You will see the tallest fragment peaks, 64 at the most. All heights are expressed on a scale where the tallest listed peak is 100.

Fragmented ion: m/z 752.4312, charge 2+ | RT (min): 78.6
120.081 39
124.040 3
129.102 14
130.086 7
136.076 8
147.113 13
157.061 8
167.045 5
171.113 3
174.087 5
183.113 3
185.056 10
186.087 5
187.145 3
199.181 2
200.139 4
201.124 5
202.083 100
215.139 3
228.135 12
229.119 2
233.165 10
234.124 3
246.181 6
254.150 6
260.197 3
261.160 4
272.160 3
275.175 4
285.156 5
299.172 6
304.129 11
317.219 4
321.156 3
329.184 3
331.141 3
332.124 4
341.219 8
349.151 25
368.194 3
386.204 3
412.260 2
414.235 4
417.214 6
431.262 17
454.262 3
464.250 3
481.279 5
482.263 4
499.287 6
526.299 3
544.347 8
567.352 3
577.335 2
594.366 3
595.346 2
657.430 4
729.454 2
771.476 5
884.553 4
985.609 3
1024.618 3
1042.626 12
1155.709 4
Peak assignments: y1 147.113, y2 246.181, y3 317.219, y4 431.262, y5 544.347, y6 657.430, y7 771.476, y8 884.553, y9 985.609, y10 1042.626, y11 1155.709, b2 202.083, b3 349.151, y1-H2O 129.102, y1-NH3 130.086, y4-NH3 414.235, y10-H2O 1024.618, b2-NH3 185.056, b3-H2O 331.141, b3-NH3 332.124, a2 174.087, a3 321.156, LG internal 171.113, NA internal 186.087, TL-CO internal 187.145, LN-CO internal 200.139, TL internal 215.139, LN internal 228.135, FL-CO internal 233.165, LGT-H2O internal 254.150, FL internal 261.160, LGT internal 272.160, NAV internal 285.156, INA internal 299.172, TLN internal 329.184, LNL internal 341.219, GTLN internal 386.204, Imm-F 120.081
Proposed sequence: SNFLGTLNLINAVK
Estimated confidence: secure
Monoisotopic mass: 1502.8457 Da | Matched intensity: 78% | Backbone bonds with an ion: 12 of 13 | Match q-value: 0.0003

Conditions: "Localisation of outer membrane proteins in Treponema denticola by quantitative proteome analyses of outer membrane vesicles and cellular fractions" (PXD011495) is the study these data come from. Biological source: Treponema denticola ATCC 35405. Recorded for this sample: strain: ATCC 35405. Proteins were cut into peptides with trypsin. Measured on Q Exactive (HCD).